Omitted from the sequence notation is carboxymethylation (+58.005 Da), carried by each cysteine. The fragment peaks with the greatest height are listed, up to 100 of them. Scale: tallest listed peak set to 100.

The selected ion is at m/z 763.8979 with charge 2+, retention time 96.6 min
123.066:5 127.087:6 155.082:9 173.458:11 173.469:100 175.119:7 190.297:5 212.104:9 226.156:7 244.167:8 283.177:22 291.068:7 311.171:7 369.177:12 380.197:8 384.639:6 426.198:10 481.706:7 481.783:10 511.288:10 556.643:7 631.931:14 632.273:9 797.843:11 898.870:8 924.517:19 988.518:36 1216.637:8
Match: GPGVDLPSVNLSM[Oxidation]PK 90%
PTMs: oxidation on M13
Formula: C66H111N17O22S
Monoisotopic mass: 1525.7810 Da
Precursor error: +0.1 ppm
Backbone bonds with an ion: 6 of 14
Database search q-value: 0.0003
From protein: Neuroblast differentiation-associated protein AHNAK (AHNAK, Q09666)
Position in protein: 5282-5296
Taxon: Homo sapiens
Order taken from the database: G1-P2, P7-M13, P14-K15
Assigned peaks: a2 127.087, b2 155.082, b3 212.104, y2-H2O 226.156, y2 244.167, a4 283.177, b4 311.171, int PGVD 369.177, b5 426.198, int PSVNL 511.288, y9-CH4SO 924.517, y9 988.518, y11 1216.637

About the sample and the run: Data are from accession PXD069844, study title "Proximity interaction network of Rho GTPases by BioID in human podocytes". The specimen is from Homo sapiens. Sample conditions: material: immortalized podocytes, streptavidin pulldown; treatment: BioID bait Rac1; genotype: nucleotide-free mutant. The enzyme used for digestion was trypsin. Tandem mass spectra were obtained on Orbitrap Fusion.